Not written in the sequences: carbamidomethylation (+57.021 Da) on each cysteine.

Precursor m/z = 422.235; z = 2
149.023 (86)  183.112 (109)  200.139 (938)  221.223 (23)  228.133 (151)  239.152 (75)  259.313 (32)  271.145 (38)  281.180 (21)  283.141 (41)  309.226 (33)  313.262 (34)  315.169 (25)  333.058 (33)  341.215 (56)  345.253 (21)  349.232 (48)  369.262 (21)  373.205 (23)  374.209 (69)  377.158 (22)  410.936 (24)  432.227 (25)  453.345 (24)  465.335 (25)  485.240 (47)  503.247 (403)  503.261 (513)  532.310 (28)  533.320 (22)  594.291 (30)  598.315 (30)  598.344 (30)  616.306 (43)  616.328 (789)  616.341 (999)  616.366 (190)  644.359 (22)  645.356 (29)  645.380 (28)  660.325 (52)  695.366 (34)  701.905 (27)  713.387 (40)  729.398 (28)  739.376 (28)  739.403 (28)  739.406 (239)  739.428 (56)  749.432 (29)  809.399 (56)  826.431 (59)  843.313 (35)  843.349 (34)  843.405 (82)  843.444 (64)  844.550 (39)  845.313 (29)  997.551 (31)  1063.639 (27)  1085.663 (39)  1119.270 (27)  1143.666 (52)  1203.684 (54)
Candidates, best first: {"NLLEQAR": "moderate, 80%"}
Measured neutral mass: 842.455 Da
Labelled peaks:
m/z 616.34: y5
m/z 200.14: a2
m/z 503.26: y4
m/z 228.13: b2
m/z 374.21: y3
m/z 341.22: b3
m/z 485.24: y4-18
m/z 598.32: b5

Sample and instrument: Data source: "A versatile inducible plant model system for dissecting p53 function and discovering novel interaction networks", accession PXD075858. The specimen is from Arabidopsis thaliana. 3-week-old root cultures, 24 h treatment; extraction with Triton buffer; anti-p53 DO-1 IP on Dynabeads; on-bead trypsin digestion; TripleTOF 6600 LC-MS. Sample conditions: genotype: XVE:p53 transgenic (inducible human p53); material: root culture; time: 24 h; medium: liquid Gamborg B5; extract: anti-p53 immunoprecipitation. Protease: trypsin. What were the spectra measured on? TripleTOF 6600.